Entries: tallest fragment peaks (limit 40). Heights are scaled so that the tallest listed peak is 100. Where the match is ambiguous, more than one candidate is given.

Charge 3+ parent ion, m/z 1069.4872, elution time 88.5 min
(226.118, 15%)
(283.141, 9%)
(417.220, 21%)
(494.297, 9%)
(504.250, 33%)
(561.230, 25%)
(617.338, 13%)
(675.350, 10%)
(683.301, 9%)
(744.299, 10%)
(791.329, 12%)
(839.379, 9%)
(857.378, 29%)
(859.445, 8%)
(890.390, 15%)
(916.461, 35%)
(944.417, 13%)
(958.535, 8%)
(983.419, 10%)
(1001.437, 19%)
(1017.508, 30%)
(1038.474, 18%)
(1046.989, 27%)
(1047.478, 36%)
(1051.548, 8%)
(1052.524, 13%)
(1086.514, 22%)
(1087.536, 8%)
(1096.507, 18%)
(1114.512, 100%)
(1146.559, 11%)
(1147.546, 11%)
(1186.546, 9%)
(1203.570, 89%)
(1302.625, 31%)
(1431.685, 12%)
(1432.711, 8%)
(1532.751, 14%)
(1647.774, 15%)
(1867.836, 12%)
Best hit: ESGAHDFISGLPQGYDTEVGETGNQLSGGQR
Estimated confidence: confident
PTMs: none
Chemical formula: C134H204N40O52
Theoretical neutral mass: 3205.4548 Da
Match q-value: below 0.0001
Protein match: Antigen peptide transporter 1 (Tap2, G3HQS9)
Protein's organism: Cricetulus griseus
Neutral mass: 3205.440 Da
Peak labels: {"internal-PQ": 226.12, "internal-PQG": 283.14, "y4": 417.22, "y5": 504.25, "internal-PQGYD": 561.23, "y6": 617.34, "b7": 744.30, "b8-18": 839.38, "b8": 857.38, "y8": 859.45, "y9": 916.46, "b9": 944.42, "b10-18": 983.42, "b10": 1001.44, "y10": 1017.51, "y20-17^2": 1038.47, "y20^2": 1046.99, "b11-18": 1096.51, "b11": 1114.51, "y11": 1146.56, "y12-17": 1186.55, "y12": 1203.57, "y13": 1302.63, "y14": 1431.69, "y15": 1532.75, "y16": 1647.77, "y18": 1867.84}

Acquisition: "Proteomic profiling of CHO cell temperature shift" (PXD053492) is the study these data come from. Material from Cricetulus griseus was analysed. Conditions of this sample: strain: CHO-K1 (monoclonal antibody producing); material: cells; medium: SFM-II; treatment: 37 °C (no shift). The peptides result from digestion with trypsin. Fragmentation: HCD; instrument: Orbitrap Eclipse.